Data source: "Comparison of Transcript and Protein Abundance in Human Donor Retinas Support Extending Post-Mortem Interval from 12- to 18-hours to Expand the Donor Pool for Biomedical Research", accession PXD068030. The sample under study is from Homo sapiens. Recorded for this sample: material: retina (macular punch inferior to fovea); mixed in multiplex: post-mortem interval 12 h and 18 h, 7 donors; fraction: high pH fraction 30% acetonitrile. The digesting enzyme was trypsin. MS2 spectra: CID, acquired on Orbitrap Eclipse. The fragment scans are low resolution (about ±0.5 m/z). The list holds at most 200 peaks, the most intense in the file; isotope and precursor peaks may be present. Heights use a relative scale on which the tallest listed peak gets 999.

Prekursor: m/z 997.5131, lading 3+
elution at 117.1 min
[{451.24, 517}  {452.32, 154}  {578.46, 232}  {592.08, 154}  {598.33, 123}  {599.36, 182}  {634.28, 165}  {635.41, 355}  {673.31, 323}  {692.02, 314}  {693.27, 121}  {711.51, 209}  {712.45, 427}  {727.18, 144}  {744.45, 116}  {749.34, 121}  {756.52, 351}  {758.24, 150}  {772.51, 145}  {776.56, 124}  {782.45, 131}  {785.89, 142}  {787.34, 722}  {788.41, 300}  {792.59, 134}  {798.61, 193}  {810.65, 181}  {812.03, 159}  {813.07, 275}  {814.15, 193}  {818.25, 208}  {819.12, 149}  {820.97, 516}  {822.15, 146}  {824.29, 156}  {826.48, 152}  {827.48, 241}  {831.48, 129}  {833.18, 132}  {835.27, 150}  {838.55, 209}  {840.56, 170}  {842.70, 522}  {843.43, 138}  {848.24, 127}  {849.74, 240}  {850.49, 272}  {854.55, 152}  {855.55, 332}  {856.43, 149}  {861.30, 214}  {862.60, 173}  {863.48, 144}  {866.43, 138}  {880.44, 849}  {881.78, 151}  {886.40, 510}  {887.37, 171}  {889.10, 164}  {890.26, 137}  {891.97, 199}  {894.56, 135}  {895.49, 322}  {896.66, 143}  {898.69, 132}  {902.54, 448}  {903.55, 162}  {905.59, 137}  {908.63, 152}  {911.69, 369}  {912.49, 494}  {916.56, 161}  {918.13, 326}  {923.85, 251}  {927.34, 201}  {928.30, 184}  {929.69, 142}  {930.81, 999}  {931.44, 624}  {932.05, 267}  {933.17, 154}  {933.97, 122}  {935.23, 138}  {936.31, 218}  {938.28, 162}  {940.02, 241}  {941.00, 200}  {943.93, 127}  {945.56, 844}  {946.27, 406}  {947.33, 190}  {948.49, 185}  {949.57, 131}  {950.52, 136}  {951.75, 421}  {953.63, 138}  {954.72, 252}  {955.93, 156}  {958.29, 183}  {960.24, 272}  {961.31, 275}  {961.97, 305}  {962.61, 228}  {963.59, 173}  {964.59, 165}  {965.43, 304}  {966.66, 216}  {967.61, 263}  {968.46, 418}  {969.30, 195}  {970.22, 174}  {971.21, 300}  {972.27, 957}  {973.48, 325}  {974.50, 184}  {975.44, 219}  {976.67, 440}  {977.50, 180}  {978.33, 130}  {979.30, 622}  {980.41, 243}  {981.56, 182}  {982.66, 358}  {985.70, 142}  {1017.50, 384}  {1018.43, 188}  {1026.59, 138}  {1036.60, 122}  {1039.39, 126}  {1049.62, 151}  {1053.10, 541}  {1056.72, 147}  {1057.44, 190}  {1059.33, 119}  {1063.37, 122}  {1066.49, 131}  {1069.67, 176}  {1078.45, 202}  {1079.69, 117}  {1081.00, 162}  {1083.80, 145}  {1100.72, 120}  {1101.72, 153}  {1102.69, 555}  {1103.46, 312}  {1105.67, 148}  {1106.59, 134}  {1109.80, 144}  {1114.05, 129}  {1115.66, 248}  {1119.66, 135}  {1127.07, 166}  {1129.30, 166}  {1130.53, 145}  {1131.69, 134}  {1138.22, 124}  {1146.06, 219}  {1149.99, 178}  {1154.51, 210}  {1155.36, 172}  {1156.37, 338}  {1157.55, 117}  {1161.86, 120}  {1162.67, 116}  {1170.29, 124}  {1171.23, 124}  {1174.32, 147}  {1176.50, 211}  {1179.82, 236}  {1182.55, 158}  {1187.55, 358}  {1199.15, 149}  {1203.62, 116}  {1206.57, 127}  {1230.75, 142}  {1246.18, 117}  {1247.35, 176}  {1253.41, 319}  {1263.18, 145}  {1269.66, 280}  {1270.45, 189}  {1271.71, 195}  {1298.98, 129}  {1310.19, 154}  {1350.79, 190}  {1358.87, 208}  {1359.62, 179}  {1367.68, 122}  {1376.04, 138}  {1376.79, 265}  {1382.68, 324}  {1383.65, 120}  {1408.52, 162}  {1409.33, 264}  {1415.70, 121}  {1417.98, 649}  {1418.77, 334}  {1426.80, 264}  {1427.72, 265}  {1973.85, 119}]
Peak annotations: 673.31 y6, 787.34 y7 +N, 886.40 y8 +V, 1017.50 y9 +M, 1187.55 y11 +GI, 918.13 y16++, 782.45 b4, 895.49 b5 +I, 1156.37 b7 +NF, 1269.66 b8 +L, 1382.68 b9 +L, 820.97 b11++ +EE, 902.54 b12++ +Y, 930.81 b13++ +G, 1973.85 b14 +I, 1053.10 b15++ +M, 1102.69 b16++ +V, 788.41 y7 M+1, 887.37 y8 M+1, 896.66 b5 M+1, 1018.43 y9 M+1, 1157.55 b7 M+1, 1383.65 b9 M+1
Interpretation: (+304.21)-FDTNINFLLEEYGIMVNNDAVVR
Conf.: very likely, 90%
PTMs: a TMTpro tag on the N-terminus; Molecular formula: C128[13C]7H209N31[15N]2O41S; Error: -0.2 ppm; Share of listed intensity explained: 18%; Backbone bonds with an ion: 12 of 22; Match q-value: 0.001; From protein: Intraflagellar transport protein 52 homolog (IFT52, Q9Y366); Position in protein: 95-117; Neutral mass: 2989.517 Da